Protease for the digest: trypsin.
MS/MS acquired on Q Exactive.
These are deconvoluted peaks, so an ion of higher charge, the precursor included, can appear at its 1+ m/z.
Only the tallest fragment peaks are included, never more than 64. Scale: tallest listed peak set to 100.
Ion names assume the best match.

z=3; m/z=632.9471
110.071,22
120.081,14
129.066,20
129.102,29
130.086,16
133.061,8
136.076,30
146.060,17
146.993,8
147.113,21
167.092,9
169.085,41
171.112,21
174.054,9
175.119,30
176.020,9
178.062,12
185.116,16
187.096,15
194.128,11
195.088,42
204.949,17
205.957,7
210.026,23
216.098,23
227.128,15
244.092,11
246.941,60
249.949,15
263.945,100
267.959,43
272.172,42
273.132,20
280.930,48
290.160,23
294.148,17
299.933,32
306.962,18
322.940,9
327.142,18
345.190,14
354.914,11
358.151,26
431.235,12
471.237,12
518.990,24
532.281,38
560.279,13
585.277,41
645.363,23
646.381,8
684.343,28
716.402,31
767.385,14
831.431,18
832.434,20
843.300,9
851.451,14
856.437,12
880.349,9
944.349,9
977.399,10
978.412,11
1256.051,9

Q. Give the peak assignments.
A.
110.071  immonium H
129.102  y1-H2O
130.086  y1-NH3
136.076  immonium Y
147.113  y1
167.092  a2
195.088  b2
294.148  y2
358.151  b3
471.237  b4
585.277  b5
684.343  b6
767.385  b7-H2O
843.300  y6
856.437  b8
880.349  y7-CH4SO
944.349  y7

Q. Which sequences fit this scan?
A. GHYLNVTAPTC[Carbamidomethyl]EEMM[Oxidation]K
Confidence: good, 90%
Other candidates: GHYLNVTAPTC[Carbamidomethyl]EEM[Oxidation]MK [speculative, 5%]
The fragments leave the site open.

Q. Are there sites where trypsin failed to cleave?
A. No, none.

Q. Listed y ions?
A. y1, y2, y6 and y7.